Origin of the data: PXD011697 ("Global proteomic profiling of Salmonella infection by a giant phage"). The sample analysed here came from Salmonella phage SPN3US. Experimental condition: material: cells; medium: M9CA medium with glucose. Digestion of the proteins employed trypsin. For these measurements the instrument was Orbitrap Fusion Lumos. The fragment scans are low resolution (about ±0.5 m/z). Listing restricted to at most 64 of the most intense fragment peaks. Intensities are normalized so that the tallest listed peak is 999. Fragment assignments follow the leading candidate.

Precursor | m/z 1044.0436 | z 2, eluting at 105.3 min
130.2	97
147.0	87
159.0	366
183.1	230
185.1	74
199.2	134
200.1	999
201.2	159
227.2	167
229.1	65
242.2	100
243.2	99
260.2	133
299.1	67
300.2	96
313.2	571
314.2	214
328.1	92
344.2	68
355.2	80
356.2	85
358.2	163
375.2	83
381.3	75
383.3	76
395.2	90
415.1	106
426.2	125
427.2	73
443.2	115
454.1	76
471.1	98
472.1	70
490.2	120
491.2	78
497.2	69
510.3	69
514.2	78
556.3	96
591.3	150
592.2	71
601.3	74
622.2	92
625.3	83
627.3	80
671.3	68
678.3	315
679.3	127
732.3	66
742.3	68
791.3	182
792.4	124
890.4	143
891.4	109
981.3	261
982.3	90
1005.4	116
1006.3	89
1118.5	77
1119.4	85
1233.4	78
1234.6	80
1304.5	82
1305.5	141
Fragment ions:
ion	m/z
y1+	147.0
b2-NH3+	183.1
b2+	200.1
y2-H2O+	242.2
y2+	260.2
b3+	313.2
y3-NH3+	358.2
y3+	375.2
b4+	426.2
y4+	490.2
y5+	591.3
y5+ 13C	592.2
y6+	678.3
y6+ 13C	679.3
y7+	791.3
y8+	890.4
y9+	1005.4
y9+ 13C	1006.3
y10+	1118.5
y11+	1233.4
y12+	1304.5
Shortlist: {"AQLLEDLADLDVLSTDDLK": "high, 99%"}
Mods: none | Monoisotopic mass: 2086.0681 Da | Bonds covered: 15 of 18 | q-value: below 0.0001